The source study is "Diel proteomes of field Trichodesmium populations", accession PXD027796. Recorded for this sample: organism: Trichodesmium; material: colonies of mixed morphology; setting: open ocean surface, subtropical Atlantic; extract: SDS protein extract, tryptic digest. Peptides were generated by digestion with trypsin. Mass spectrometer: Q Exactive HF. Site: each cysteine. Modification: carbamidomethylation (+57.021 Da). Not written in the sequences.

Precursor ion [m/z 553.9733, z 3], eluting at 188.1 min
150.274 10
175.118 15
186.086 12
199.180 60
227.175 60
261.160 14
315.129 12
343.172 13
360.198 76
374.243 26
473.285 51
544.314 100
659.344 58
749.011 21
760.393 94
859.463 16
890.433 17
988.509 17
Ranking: unidentified
Measured neutral mass: 1658.898 Da